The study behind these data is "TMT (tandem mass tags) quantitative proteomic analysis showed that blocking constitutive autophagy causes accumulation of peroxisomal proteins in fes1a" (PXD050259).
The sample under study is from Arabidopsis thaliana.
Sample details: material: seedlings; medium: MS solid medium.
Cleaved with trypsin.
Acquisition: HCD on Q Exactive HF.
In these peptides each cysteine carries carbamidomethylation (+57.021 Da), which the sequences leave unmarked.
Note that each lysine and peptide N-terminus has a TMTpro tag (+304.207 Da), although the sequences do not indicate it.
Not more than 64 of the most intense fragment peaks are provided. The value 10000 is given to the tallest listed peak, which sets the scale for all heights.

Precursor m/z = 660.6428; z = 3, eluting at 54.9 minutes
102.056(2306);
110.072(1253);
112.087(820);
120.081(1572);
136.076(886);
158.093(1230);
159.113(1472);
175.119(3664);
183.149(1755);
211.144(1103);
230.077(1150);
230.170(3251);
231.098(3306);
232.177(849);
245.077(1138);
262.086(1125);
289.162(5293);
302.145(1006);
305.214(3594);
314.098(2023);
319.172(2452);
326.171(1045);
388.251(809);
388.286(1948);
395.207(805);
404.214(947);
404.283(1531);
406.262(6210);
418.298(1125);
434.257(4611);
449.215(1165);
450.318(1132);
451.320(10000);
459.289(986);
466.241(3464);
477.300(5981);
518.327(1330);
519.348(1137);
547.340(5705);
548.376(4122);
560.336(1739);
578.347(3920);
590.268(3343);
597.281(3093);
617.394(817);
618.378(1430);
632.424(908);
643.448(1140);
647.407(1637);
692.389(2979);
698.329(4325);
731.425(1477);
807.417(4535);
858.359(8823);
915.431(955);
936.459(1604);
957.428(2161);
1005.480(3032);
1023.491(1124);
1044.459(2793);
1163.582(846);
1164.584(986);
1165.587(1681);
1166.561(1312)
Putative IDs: {"TATNDESVCTMFGSR": 0.99}
Monoisotopic mass: 1978.9049 Da | Precursor mass error: +0.8 ppm | Share of listed intensity explained: 51% | Bonds covered: 13 of 14 | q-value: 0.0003 | Observed mass: 1978.907 Da | Stretches of unproven order: G13-S14
Fragment assignments: 102.056 (immonium E), 112.087 (immonium R-NH3), 120.081 (immonium F), 158.093 (y1-NH3), 175.119 (y1), 230.077 (ND internal), 245.077 (DE internal), 262.086 (CT internal), 302.145 (y3-NH3), 305.214 (tag ion), 319.172 (y3), 406.262 (b1), 449.215 (y4-NH3), 459.289 (b2-H2O), 466.241 (y4), 477.300 (b2), 560.336 (b3-H2O), 578.347 (b3), 597.281 (y5), 692.389 (b4), 698.329 (y6), 807.417 (b5), 858.359 (y7), 936.459 (b6), 957.428 (y8), 1005.480 (b7-H2O), 1023.491 (b7), 1044.459 (y9)